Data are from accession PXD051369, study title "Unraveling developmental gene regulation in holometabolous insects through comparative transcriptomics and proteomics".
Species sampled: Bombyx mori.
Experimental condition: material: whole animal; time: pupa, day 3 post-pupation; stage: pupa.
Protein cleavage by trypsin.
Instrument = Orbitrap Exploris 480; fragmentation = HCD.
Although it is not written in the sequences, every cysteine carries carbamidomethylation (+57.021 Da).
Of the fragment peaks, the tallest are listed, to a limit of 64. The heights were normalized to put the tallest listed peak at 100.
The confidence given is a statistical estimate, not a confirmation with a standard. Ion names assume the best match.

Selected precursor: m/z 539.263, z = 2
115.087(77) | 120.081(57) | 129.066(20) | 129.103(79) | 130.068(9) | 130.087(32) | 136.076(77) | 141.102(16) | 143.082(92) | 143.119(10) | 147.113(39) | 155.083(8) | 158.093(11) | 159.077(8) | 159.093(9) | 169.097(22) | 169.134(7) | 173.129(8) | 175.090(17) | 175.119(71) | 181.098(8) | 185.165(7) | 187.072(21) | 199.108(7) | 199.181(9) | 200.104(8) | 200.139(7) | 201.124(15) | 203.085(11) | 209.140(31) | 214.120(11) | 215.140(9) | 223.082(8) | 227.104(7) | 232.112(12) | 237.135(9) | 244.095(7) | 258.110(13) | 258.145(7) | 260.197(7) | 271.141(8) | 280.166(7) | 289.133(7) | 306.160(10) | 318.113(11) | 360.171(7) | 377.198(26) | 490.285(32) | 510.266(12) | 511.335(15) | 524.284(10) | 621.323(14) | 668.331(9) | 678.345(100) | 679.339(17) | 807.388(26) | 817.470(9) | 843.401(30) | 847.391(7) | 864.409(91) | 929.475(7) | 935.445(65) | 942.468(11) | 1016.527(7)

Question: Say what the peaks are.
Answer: 115.087 a2, 129.066 int(AG), 143.082 b2, 158.093 y1-NH3, 159.077 int(GE-CO), 175.090 int(AM-CO), 175.119 y1, 187.072 int(GE), 200.104 int(AAG), 203.085 int(AM), 214.120 b3, 244.095 int(GEG), 258.110 int(AGE), 271.141 b4, 289.133 y2-NH3, 306.160 y2, 318.113 int(EGM), 360.171 y3-NH3, 377.198 y3, 490.285 y4, 621.323 y5, 678.345 y6, 807.388 y7, 864.409 y8, 935.445 y9

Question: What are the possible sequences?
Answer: AAAGEGMLAMR
Chance of being right: 0.99

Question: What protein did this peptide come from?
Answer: SH3 domain-containing protein (A0A8R2CAG3), residues 290 to 300; it is shared, with other genes numbering 6.

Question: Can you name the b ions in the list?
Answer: b2, b3 and b4.